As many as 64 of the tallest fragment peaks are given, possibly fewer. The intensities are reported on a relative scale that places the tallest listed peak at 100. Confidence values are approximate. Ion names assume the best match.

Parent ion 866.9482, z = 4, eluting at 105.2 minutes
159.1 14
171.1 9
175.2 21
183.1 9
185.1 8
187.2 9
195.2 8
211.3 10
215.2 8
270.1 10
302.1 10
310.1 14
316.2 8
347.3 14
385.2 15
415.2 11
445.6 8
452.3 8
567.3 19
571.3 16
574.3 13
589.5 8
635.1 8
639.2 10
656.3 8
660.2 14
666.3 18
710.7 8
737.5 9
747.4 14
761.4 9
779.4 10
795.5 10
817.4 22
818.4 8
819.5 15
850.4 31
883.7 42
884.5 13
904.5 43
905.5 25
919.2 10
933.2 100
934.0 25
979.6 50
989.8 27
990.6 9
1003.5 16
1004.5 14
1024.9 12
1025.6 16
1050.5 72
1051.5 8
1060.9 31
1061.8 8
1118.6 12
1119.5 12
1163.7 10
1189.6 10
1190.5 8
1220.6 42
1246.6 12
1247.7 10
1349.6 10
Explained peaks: {"175.2": "y1", "347.3": "y3", "574.3": "y5", "817.4": "y7", "904.5": "y8", "1003.5": "y9", "1118.6": "y10", "1189.6": "y11", "1246.6": "y12", "850.4": "y17^2+", "195.2": "b2", "310.1": "b3", "747.4": "b7", "819.5": "b15^2+", "883.7": "b17^2+", "589.5": "b17^3+", "933.2": "b18^2+", "989.8": "b19^2+", "660.2": "b19^3+", "1060.9": "b21^2+", "159.1": "imm W", "818.4": "y7 isotope", "905.5": "y8 isotope", "1190.5": "y11 isotope", "1247.7": "y12 isotope"}
Call: GHDPVQLPIIPGHEFAGVIAAVGADVSGWQVGDR
Reliability: high, 99%
Molecular formula: C156H238N44O46
Bond coverage: 17 of 33
Protein match: Alcohol dehydrogenase (MSMEG_2048, A0QU20)
Residues: 47-80
Species: Mycolicibacterium smegmatis

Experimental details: The biological material was derived from Mycolicibacterium smegmatis. The peptides result from digestion with trypsin. Mass spectrometer: Orbitrap Fusion. Fragment tolerance: 0.5 m/z.